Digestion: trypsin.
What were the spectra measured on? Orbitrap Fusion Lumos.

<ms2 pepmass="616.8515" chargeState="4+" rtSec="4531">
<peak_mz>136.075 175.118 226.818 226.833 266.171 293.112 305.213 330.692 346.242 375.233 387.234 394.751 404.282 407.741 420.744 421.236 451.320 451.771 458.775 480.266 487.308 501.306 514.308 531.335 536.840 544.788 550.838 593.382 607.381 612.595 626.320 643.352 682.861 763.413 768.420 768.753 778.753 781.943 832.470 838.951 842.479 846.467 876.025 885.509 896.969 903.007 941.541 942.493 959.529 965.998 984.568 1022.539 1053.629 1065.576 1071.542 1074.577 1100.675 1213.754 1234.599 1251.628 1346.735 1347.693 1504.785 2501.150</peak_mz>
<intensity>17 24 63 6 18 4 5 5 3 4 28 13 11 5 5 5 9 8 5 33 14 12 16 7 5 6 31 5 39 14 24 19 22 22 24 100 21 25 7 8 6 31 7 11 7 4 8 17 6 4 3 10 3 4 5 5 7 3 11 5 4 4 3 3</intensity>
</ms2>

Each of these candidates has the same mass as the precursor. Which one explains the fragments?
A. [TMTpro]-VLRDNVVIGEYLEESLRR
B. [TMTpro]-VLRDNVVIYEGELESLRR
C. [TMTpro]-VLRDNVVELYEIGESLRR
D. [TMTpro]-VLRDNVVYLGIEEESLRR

Final answer: B, [TMTpro]-VLRDNVVIYEGELESLRR.

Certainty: secure, 99%
Assigned peaks: {"y1 +R": 175.118, "y4 +SLR": 531.335, "y4(2+)": 266.171, "y5(2+) +E": 330.692, "y6(2+) +L": 387.234, "y8 +GE": 959.529, "y8(2+)": 480.266, "y9(2+) +E": 544.788, "y10 +Y": 1251.628, "y10(2+)": 626.320, "y11(2+) +I": 682.861, "y14(2+) +NVV": 838.951, "b1 +[TMTpro]-V": 404.282, "b4(2+) +LRD": 394.751, "b5(2+) +N": 451.771, "b6(2+) +V": 501.306, "b7 +V": 1100.675, "b7(2+)": 550.838, "b8 +I": 1213.754, "b8(2+)": 607.381, "b11(2+) +YEG": 781.943, "b12(2+) +E": 846.467, "b13(2+) +L": 903.007, "y4-NH3": 514.308, "y5-NH3": 643.352, "y8-NH3": 942.493, "y9-NH3": 1071.542, "y10-NH3": 1234.599, "y11-NH3": 1347.693, "y16-NH3(2+)": 965.998, "y17-NH3(2+)": 1022.539, "b5-NH3": 885.509, "p-NH3(4+)": 612.595, "internal YE": 293.112, "imm. Y": 136.075, "intact tag": 305.213}